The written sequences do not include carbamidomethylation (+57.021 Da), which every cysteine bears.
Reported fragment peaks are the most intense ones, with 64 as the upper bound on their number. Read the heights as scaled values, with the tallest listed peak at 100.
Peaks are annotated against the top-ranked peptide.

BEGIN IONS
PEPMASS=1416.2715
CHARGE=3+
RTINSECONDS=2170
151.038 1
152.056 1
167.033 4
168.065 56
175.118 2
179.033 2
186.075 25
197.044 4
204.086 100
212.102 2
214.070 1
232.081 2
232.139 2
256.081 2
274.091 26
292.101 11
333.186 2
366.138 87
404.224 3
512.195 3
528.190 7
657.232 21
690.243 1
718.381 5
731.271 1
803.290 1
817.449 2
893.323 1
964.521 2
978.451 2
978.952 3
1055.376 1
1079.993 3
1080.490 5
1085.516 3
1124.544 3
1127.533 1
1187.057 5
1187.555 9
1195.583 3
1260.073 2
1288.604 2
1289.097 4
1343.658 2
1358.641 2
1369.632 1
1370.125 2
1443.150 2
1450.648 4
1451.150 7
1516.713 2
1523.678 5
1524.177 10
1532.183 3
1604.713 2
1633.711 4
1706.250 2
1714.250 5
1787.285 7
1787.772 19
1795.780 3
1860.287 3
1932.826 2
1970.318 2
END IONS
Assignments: y1 = 175.118, y2 = 232.139, y3 = 333.186, y4 = 404.224, y7 = 718.381, y8 = 817.449, y9 = 964.521, y10 = 1124.544, y11 = 1195.583, y12 = 1358.641, y14 = 1516.713, y18++ = 978.451, HexNAc-2H2O oxonium = 168.065, HexNAc-H2O oxonium = 186.075, HexNAc oxonium = 204.086, HexHexNAc oxonium = 366.138, HexHexNAcFuc oxonium = 512.195, Hex2HexNAc oxonium = 528.190, Y0++ = 1085.516, Y1++ = 1187.057, Y1+Fuc++ = 1260.073, Y2++ = 1288.604, Y3++ = 1369.632, Y4++ = 1450.648, internal PN = 212.102, y18++ M+1 = 978.952, Y1++ M+1 = 1187.555, Y2++ M+1 = 1289.097, Y3++ M+1 = 1370.125, Y4++ M+1 = 1451.150
Sequence: ITPNNNGTYACFVSNLATGR with an N-glycan of about 2077 Da, composition not settled 0.90

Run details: Enzyme: trypsin. Fragmentation technique: HCD.